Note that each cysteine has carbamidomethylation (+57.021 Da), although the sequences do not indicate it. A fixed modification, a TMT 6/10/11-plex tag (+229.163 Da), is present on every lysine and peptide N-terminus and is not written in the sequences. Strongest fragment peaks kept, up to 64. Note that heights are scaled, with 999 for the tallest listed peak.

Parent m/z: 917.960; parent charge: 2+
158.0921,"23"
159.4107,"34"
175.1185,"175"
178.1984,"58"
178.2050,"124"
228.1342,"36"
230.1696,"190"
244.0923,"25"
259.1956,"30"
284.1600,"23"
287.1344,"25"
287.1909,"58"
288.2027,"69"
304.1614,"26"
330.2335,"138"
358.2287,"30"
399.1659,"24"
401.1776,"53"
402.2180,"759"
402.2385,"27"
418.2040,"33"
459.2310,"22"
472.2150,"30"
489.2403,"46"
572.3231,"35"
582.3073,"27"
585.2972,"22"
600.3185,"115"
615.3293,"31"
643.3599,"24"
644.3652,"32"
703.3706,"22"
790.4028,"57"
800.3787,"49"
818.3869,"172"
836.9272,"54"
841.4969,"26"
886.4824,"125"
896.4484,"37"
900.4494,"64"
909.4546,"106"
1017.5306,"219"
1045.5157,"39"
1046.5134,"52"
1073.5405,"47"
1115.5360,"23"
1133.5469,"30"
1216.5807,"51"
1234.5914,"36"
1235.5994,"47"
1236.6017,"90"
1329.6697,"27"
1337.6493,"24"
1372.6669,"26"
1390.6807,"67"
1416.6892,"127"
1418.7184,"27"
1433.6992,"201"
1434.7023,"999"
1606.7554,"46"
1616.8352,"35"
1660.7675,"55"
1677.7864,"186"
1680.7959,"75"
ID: GDPTW(diox)VQSTIANER (0.90)
Modified residues: dioxidation on W5; Calculated monoisotopic mass: 1833.9060 Da; Intensity explained: 46%; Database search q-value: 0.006; Source protein: Sulfotransferase 2A8 (Sult2a8, Q8BGL3); Species: Mus musculus; Order not shown by the fragments: P3-T4, V6-Q7, T9-I10
Identified fragments: y1 = 175.1185, y2 = 304.1614, y3 = 418.2040, y4 = 489.2403, y6 = 703.3706, y7 = 790.4028, y9 = 1017.5306, y10 = 1235.5994, y12 = 1433.6992, b1 = 287.1909, b2 = 402.2180, b4 = 600.3185, b5 = 818.3869, b7 = 1045.5157, y1-17 = 158.0921, y2-17 = 287.1344, y3-17 = 401.1776, y4-17 = 472.2150, y5-17 = 585.2972, y8-18 = 900.4494, b4-18 = 582.3073, b5-18 = 800.3787, a1 = 259.1956, a4 = 572.3231, VQ internal = 228.1342, NE internal = 244.0923, whole tag = 230.1696

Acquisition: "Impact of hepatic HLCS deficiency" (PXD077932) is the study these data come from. The biological material was derived from Mus musculus. The protease used was trypsin. For these measurements the instrument was Orbitrap Fusion Lumos and fragmentation was done by HCD.